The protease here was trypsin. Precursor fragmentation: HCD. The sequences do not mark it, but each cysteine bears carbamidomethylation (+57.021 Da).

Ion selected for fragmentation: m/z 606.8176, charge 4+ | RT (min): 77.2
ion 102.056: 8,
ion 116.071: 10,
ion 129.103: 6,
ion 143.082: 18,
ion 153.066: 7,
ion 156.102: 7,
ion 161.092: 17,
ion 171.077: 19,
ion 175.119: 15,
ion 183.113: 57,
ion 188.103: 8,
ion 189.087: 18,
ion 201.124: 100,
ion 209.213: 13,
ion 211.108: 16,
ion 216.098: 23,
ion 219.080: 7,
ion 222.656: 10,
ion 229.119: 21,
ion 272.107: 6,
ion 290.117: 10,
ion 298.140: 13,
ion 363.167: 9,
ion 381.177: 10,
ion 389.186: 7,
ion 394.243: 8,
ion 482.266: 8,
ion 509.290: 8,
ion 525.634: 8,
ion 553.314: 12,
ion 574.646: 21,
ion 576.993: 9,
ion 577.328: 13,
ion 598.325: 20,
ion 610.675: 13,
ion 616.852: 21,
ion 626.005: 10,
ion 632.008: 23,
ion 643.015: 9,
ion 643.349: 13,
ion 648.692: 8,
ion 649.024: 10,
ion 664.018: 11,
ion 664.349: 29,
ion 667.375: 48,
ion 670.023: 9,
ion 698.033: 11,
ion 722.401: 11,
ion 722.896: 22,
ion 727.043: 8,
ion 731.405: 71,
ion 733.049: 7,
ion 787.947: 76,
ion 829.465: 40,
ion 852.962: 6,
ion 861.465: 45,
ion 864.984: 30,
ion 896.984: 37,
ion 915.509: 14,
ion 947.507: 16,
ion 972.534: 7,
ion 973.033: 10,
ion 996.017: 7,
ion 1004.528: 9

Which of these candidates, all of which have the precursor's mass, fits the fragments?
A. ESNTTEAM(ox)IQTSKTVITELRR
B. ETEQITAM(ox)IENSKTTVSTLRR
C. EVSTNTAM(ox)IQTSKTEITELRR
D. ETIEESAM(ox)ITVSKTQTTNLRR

C.

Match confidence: 99%
Annotated peaks:
102.056  a1
161.092  int(ST-CO)
171.077  int(ST-H2O)
175.119  y1
188.103  int(TN-CO)
189.087  int(ST)
201.124  a2
211.108  b2-H2O
216.098  int(TN)
219.080  int(AM(ox))
222.656  y3(2+)
229.119  b2
298.140  b3-H2O
389.186  int(M(ox)IQ)
394.243  y6(2+)
509.290  y8(2+)
525.634  y13(3+)
574.646  y14(3+)
598.325  y15(3+)
616.852  y10(2+)
632.008  y16(3+)
667.375  y11(2+)
670.023  y17(3+)
722.401  y12-H2O(2+)
722.896  y12-NH3(2+)
731.405  y12(2+)
787.947  y13(2+)
829.465  y14-CH4SO(2+)
861.465  y14(2+)
864.984  y15-CH4SO(2+)
896.984  y15(2+)
915.509  y16-CH4SO(2+)
947.507  y16(2+)
972.534  y17-CH4SO(2+)
973.033  y17-CH4SO(2+) isotope
996.017  y17-NH3(2+)
1004.528  y17(2+)